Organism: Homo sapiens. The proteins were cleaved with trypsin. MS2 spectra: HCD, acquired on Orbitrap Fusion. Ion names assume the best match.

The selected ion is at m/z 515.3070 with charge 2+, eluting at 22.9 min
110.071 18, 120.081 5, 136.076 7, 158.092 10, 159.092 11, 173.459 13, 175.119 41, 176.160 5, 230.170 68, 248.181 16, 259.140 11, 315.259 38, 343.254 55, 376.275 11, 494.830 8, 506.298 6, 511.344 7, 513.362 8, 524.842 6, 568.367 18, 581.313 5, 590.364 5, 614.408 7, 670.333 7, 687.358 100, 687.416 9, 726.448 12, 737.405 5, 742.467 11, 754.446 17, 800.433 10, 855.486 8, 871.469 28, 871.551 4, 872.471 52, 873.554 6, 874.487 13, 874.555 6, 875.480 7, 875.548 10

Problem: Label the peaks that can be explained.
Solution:
mz,ion
175.119,y1 +R
687.358,y6
343.254,b1 +[TMT6plex]-L
511.344,b3 +PA
568.367,b4 +G
754.446,b5 +W
855.486,b6 +T
158.092,y1-NH3
259.140,y2-NH3
670.333,y6-NH3
315.259,a1
726.448,a5
506.298,precursor-H2O++
159.092,imm. W
230.170,cleaved tag

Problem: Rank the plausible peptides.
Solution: [TMT6plex]-LPAGWTR (prob. 98%)
Another precursor seems to contribute: [TMT6plex]-LGITQLR/2 at m/z 515.34, with b3 513.362, b4 614.408, y6 687.416, b5 742.467